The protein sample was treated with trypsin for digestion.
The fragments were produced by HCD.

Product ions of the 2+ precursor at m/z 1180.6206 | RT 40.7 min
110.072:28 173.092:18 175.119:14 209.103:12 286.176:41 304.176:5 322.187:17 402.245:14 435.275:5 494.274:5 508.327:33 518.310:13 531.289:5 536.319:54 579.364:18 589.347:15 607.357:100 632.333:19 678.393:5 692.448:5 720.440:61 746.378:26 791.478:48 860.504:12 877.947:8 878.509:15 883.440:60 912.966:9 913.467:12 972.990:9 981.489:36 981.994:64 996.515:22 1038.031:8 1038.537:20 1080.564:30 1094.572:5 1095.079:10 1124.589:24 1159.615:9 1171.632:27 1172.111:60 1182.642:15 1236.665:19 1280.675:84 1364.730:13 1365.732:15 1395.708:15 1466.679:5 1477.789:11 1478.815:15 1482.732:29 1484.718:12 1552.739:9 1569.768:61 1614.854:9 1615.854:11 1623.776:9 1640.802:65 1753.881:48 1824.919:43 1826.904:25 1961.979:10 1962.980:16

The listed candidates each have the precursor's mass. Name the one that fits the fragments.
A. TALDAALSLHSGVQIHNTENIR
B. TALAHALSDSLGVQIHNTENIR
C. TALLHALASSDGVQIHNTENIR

Chosen: C (TALLHALASSDGVQIHNTENIR).

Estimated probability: 99%
Annotation:
m/z 110.072: immonium H
m/z 173.092: b2
m/z 175.119: y1
m/z 209.103: int HA
m/z 286.176: b3
m/z 322.187: int LHA
m/z 402.245: y3
m/z 435.275: int ALLH
m/z 508.327: a5
m/z 518.310: b5-H2O
m/z 531.289: y4
m/z 536.319: b5
m/z 579.364: a6
m/z 589.347: b6-H2O
m/z 607.357: b6
m/z 632.333: y5
m/z 692.448: a7
m/z 720.440: b7
m/z 746.378: y6
m/z 791.478: b8
m/z 860.504: b9-H2O
m/z 878.509: b9
m/z 883.440: y7
m/z 912.966: y17 2+
m/z 913.467: y17 2+ iso1
m/z 972.990: y18-NH3 2+
m/z 981.489: y18 2+
m/z 981.994: y18 2+ iso1
m/z 996.515: y8
m/z 1038.031: y19 2+
m/z 1038.537: y19 2+ iso1
m/z 1080.564: b11
m/z 1094.572: y20 2+
m/z 1095.079: y20 2+ iso1
m/z 1124.589: y9
m/z 1172.111: precursor-NH3 2+
m/z 1236.665: b13
m/z 1280.675: y11
m/z 1364.730: b14
m/z 1365.732: b14 iso1
m/z 1395.708: y12
m/z 1477.789: b15
m/z 1482.732: y13
m/z 1552.739: y14-NH3
m/z 1569.768: y14
m/z 1614.854: b16
m/z 1615.854: b16 iso1
m/z 1623.776: y15-NH3
m/z 1640.802: y15
m/z 1753.881: y16
m/z 1824.919: y17
m/z 1961.979: y18
m/z 1962.980: y18 iso1